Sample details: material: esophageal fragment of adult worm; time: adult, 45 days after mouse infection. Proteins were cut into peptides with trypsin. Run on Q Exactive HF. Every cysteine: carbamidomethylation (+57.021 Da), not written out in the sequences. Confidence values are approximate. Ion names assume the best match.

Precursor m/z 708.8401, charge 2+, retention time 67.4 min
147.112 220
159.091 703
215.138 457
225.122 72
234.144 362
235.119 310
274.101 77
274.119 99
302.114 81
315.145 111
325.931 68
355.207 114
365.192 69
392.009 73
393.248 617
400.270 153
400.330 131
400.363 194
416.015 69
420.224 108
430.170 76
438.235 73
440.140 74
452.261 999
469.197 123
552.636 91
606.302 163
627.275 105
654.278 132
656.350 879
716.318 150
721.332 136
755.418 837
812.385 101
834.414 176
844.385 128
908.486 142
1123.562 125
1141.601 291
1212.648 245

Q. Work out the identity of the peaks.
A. 147.112 is y1, 159.091 is immonium W, 225.122 is b2, 234.144 is y2, 420.224 is y3, 606.302 is y4, 627.275 is b10-NH3^2+, 721.332 is y5, 834.414 is y6

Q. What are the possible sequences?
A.
1) [Gln->pyro-Glu]-QIDDKIDWWSK (confidence 0.99)

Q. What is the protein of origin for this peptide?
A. Fer-1-related (A0A5K4EP01), residues 1469 to 1479; the same sequence is also encoded elsewhere (other genes: 4).

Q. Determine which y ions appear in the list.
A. y1, y2, y3, y4, y5 and y6.

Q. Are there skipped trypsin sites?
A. It contains 1, located after K5.